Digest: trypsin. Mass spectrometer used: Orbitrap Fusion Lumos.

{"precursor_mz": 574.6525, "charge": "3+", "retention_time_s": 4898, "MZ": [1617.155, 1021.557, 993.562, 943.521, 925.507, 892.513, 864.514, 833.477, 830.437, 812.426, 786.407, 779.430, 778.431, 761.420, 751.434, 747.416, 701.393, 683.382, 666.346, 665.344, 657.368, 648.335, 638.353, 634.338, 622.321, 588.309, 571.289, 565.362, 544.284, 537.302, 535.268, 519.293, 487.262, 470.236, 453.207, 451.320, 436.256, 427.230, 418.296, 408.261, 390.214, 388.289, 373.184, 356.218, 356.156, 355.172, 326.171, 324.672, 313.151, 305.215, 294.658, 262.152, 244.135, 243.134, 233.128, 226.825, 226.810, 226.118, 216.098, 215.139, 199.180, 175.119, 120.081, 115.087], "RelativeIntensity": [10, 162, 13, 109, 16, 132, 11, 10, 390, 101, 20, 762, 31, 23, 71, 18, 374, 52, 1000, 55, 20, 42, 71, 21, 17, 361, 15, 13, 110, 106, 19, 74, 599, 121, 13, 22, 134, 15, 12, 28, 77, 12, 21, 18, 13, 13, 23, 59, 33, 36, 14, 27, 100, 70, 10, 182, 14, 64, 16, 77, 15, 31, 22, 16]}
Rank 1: [+304.2071]-MTELLELTPQSR
Assignment confidence: almost certain
Modifications: a TMTpro tag on the N-terminus | Precursor mass error: +0.2 ppm | Intensity explained: 87% | Backbone bonds with an ion: 11 of 11 | Precursor neutral mass: 1720.936 Da | Residues the ladder does not order: none
Labelled peaks:
175.119 → y1
262.152 → y2
390.214 → y3
487.262 → y4
244.135 → y4 2+
588.309 → y5
294.658 → y5 2+
701.393 → y6
830.437 → y7
943.521 → y8
436.256 → b1
537.302 → b2
666.346 → b3
779.430 → b4
892.513 → b5
1021.557 → b6
373.184 → y3-NH3
470.236 → y4-NH3
571.289 → y5-NH3
683.382 → y6-H2O
812.426 → y7-H2O
925.507 → y8-H2O
519.293 → b2-H2O
648.335 → b3-H2O
761.420 → b4-H2O
408.261 → a1
638.353 → a3
751.434 → a4
864.514 → a5
993.562 → a6
215.139 → int LT
216.098 → int QS
226.118 → int PQ
243.134 → int EL
313.151 → int PQS
356.218 → int ELL
305.215 → whole tag